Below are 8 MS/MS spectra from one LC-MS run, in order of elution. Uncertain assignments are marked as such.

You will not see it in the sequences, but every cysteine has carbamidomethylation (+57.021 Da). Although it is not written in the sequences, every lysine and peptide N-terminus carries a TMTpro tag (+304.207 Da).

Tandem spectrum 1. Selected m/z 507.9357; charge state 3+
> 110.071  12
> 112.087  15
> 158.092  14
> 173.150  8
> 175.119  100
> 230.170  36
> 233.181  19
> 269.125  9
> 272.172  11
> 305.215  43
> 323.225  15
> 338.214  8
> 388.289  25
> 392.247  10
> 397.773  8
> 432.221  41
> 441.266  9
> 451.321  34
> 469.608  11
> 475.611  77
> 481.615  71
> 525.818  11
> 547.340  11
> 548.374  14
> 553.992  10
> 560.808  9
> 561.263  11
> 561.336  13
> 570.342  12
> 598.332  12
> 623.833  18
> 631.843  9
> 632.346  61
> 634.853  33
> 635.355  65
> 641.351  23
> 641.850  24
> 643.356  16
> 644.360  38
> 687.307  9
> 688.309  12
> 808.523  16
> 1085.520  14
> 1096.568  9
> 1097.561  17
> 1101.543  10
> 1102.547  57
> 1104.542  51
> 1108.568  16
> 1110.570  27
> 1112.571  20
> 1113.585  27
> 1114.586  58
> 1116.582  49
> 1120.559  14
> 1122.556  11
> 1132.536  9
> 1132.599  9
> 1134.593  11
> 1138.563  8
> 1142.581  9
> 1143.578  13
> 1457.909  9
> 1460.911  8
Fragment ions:
175.119,y1 +R
432.221,y4 +GAE
561.263,y5 +E
397.773,b2++ +KG
158.092,y1-NH3
687.307,y7-H3PO4
112.087,Imm-R-NH3
305.215,cleaved tag
Top candidate: KGS(+79.97)EGAER [0.90]
Modified residues: phosphorylation on S3
Chemical formula: C48[13C]14H107N14[15N]4O23P
Matched intensity: 17%
Bond coverage: 4 of 7
Species: Homo sapiens
Measured neutral mass: 1520.785 Da

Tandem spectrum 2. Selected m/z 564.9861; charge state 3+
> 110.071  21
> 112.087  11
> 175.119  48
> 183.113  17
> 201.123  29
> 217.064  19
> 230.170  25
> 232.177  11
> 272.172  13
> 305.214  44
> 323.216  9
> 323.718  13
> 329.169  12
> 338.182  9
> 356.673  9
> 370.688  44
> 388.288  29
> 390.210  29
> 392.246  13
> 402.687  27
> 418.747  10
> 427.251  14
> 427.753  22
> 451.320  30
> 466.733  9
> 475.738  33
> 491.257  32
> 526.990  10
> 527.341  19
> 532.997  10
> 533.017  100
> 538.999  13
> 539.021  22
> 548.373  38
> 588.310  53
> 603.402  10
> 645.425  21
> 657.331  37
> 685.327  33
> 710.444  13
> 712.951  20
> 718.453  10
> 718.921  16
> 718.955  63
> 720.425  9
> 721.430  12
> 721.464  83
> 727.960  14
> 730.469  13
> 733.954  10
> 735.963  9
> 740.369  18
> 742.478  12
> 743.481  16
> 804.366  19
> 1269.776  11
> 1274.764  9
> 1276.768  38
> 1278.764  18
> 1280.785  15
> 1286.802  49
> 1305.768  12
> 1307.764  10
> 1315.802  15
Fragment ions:
451.320,y1 +K
548.373,y2 +P
645.425,y3 +P
323.216,y3++
742.478,y4 +P
427.251,b5-H3PO4++
110.071,Imm-H
112.087,Imm-R-NH3
305.214,cleaved tag
Top candidate: RVSHS(+79.97)PPPK [0.80]; alternatively RVS(+79.97)HSPPPK [0.10]
Species: Homo sapiens
Measured neutral mass: 1691.936 Da

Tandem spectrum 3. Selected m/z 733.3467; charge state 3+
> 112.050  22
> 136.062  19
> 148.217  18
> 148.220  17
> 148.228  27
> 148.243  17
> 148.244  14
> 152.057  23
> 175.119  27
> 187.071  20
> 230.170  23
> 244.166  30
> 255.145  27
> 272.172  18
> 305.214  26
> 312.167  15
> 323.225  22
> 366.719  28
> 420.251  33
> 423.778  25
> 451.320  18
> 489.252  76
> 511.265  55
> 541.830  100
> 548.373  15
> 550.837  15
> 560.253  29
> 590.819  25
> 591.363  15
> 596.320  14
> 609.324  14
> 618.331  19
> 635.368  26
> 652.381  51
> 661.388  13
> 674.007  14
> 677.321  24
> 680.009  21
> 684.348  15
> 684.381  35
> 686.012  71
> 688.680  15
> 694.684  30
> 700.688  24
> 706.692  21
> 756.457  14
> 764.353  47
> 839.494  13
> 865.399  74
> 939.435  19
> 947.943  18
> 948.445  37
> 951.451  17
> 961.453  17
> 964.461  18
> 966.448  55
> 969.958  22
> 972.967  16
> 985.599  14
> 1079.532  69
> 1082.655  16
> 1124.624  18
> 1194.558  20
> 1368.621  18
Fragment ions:
175.119,y1 +R
272.172,y2 +P
677.321,y7
764.353,y8 +S
865.399,y9 +T
966.448,y10 +T
1079.532,y11 +L
1194.558,y12 +D
1368.621,y14 +SS
560.253,b7++
255.145,y2-NH3
312.167,y3-NH3
948.445,y10-H2O
366.719,b4-H3PO4++
511.265,b7-H3PO4++
618.331,b9-H3PO4++
700.688,precursor-H3PO4+++
305.214,cleaved tag
Top candidate: RTTS(+79.97)SSDLTTSSSSSGPR [0.70]; alternatively RTT(+79.97)SSSDLTTSSSSSGPR [0.15]; alternatively RT(+79.97)TSSSDLTTSSSSSGPR [0.10]
Species: Homo sapiens
Measured neutral mass: 2197.018 Da

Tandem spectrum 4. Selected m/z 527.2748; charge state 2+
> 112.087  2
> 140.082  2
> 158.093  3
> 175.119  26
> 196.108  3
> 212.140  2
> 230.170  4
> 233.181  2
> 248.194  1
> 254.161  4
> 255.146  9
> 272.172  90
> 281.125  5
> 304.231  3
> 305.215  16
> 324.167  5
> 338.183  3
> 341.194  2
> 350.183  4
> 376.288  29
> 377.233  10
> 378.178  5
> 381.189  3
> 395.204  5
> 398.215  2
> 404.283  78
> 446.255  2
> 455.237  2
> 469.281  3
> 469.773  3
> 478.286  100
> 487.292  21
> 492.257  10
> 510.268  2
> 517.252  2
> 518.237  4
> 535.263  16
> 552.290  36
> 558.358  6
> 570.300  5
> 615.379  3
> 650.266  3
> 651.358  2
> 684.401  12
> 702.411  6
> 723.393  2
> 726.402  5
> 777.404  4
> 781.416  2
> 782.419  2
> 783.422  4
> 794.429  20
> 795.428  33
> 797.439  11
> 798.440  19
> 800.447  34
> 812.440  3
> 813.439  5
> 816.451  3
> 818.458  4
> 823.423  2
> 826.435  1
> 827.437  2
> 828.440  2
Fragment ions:
175.119,y1 +R
272.172,y2 +P
650.266,y6
404.283,b1 +V
558.358,b3 +PG
615.379,b4 +G
158.093,y1-NH3
254.161,y2-H2O
255.146,y2-NH3
341.194,y3-H3PO4
398.215,y4-H3PO4
455.237,y5-H3PO4
552.290,y6-H3PO4
684.401,b5-H3PO4
376.288,a1
478.286,precursor-H3PO4++
112.087,Imm-R-NH3
305.215,cleaved tag
Top candidate: VPGGS(+79.97)PR [0.99]
Modified residues: phosphorylation on S5
Chemical formula: C36[13C]7H74N11[15N]2O15P
Matched intensity: 60%
Bond coverage: 5 of 6
Measured neutral mass: 1052.535 Da

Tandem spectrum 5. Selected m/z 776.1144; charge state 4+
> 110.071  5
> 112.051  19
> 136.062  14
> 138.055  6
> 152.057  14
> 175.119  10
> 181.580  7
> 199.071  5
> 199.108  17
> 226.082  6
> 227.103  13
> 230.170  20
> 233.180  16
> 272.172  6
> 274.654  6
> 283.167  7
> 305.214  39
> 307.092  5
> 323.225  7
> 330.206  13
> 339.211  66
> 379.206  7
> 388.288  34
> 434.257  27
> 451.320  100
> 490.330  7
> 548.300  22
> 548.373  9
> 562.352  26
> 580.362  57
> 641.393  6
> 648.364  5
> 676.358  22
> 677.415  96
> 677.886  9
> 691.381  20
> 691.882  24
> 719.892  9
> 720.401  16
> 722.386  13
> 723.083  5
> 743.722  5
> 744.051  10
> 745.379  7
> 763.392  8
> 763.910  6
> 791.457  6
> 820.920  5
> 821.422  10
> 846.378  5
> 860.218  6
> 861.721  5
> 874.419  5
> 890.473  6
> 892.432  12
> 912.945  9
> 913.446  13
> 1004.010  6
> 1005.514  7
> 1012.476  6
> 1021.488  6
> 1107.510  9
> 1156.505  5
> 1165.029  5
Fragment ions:
451.320,y1 +K
580.362,y2 +E
677.415,y3 +P
339.211,y3++
791.457,y4 +N
434.257,b1 +E
548.300,b2 +N
676.358,b3 +Q
763.392,b4 +S
892.432,b5 +E
691.381,b7++ +GK
719.892,b8++ +G
820.920,b10++ +SD
562.352,y2-H2O
330.206,y3-H2O++
745.379,b4-H2O
874.419,b5-H2O
912.945,b12-H3PO4++
648.364,a3
199.108,internal PE-CO
227.103,internal PE
490.330,internal GK
305.214,cleaved tag
691.882,b7++ isotope
821.422,b10++ isotope
913.446,b12-H3PO4++ isotope
Top candidate: ENQSEGKGSDS(+79.97)DSEGDNPEK [0.65]; alternatively ENQSEGKGSDSDS(+79.97)EGDNPEK [0.20]; alternatively ENQSEGKGS(+79.97)DSDSEGDNPEK [0.15]
Species: Homo sapiens
Measured neutral mass: 3100.428 Da

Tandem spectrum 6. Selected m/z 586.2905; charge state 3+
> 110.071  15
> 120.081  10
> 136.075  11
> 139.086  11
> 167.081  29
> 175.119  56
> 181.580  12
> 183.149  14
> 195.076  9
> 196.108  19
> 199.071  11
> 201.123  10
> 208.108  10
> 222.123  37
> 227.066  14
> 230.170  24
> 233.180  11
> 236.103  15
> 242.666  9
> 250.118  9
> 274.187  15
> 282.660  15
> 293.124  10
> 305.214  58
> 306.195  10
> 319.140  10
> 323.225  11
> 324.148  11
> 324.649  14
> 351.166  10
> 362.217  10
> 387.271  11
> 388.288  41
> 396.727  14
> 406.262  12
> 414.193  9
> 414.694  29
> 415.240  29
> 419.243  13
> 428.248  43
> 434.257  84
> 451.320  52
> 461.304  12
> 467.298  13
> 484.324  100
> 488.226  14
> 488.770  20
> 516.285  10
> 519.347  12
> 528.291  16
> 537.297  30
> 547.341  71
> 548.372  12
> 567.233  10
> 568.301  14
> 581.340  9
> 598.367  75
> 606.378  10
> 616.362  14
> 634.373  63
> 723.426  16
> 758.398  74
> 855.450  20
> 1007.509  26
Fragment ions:
175.119,y1 +R
274.187,y2 +V
387.271,y3 +I
484.324,y4 +P
242.666,y4++
598.367,y5 +N
758.398,y6 +C
855.450,y7 +P
434.257,b1 +E
547.341,b2 +L
634.373,b3 +S
467.298,y4-NH3
581.340,y5-NH3
616.362,b3-H2O
406.262,a1
519.347,a2
606.378,a3
201.123,internal LS
305.214,cleaved tag
Top candidate: ELSTS(+79.97)PCNPIVR [0.90]; alternatively ELST(+79.97)SPCNPIVR [0.10]
Modified residues: phosphorylation on S5
Chemical formula: C65[13C]7H123N18[15N]2O26PS
Matched intensity: 48%
Bond coverage: 10 of 11
Species: Homo sapiens
Measured neutral mass: 1755.850 Da

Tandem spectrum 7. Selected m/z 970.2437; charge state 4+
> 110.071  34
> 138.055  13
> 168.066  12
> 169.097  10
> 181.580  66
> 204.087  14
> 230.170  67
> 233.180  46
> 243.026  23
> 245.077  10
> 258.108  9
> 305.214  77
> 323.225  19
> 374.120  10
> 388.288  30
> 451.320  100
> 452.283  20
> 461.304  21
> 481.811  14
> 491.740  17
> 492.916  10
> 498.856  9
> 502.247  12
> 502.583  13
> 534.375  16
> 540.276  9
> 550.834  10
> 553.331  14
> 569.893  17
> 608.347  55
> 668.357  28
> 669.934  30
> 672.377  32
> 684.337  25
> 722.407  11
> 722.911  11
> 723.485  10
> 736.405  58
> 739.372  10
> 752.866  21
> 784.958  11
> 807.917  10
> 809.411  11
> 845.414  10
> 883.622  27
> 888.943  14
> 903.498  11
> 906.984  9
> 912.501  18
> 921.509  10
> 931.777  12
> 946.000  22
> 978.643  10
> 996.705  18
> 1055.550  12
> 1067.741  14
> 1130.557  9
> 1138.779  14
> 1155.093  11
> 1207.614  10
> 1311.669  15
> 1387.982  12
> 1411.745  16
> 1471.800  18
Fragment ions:
451.320,y1 +K
883.622,y2 +K
996.705,y3 +L
498.856,y3++
1067.741,y4 +A
534.375,y4++
1138.779,y5 +A
569.893,y5++
669.934,y7++ +AE
784.958,y9++ +DD
452.283,b1 +F
553.331,b2 +T
668.357,b3 +D
550.834,b4++ +K
608.347,b5++ +D
672.377,b6++ +Q
1471.800,b7 +Q
736.405,b7++
1155.093,y17-H3PO4++
305.214,cleaved tag
Top candidate: FTDKDQQPSGS(+79.97)EGEDDDAEAALKK [0.50]; alternatively FTDKDQQPS(+79.97)GSEGEDDDAEAALKK [0.45]
Species: Homo sapiens
Measured neutral mass: 3876.946 Da

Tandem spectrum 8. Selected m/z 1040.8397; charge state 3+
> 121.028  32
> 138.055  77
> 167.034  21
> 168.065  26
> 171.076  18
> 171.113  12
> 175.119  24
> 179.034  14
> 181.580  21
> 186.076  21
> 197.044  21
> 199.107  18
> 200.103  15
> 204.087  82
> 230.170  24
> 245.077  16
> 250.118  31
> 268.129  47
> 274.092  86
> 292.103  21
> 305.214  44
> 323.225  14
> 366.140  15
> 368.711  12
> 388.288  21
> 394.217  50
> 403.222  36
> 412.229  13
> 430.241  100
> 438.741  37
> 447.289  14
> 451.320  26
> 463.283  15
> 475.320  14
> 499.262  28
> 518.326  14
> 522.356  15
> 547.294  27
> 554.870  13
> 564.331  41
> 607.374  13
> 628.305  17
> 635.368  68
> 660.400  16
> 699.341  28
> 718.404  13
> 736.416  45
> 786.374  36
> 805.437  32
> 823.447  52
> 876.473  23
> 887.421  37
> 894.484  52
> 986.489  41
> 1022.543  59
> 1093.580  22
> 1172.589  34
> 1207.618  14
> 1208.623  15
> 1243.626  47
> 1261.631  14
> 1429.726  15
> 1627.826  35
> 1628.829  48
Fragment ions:
175.119,y1 +R
430.241,y4 +PAS
463.283,b2 +GT
564.331,b3 +T
635.368,b4 +A
736.416,b5 +T
823.447,b6 +S
894.484,b7 +A
1022.543,b8 +Q
1093.580,b9 +A
1207.618,b10 +N
412.229,y4-H2O
499.262,y5-H3PO4
628.305,y6-H3PO4
699.341,y7-H3PO4
786.374,y8-H3PO4
887.421,y9-H3PO4
986.489,y10-H3PO4
1172.589,y12-H3PO4
1243.626,y13-H3PO4
1429.726,y15-H3PO4
1627.826,y17-H3PO4
718.404,b5-H2O
805.437,b6-H2O
876.473,b7-H2O
607.374,a4
171.113,internal VA
199.107,internal TP
200.103,internal AQ
305.214,cleaved tag
1208.623,b10 isotope
1628.829,y17-H3PO4 isotope
Top candidate: GTTATSAQANSTPTSVASVVTSAES(+79.97)PASR [0.98]
Modified residues: phosphorylation on S25
Chemical formula: C118[13C]7H212N35[15N]2O53P
Matched intensity: 54%
Bond coverage: 11 of 28
Species: Homo sapiens
Measured neutral mass: 3119.497 Da

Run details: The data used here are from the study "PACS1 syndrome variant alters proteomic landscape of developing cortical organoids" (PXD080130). Sampled organism(s): Homo sapiens. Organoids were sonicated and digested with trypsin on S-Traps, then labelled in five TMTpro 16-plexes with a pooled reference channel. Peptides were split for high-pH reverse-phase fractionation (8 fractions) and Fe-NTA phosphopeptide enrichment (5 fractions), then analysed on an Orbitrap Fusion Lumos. Sample details: material: cortical organoids. The proteins had been digested by trypsin. Peptides were fragmented with HCD and the spectra were recorded on Orbitrap Fusion Lumos.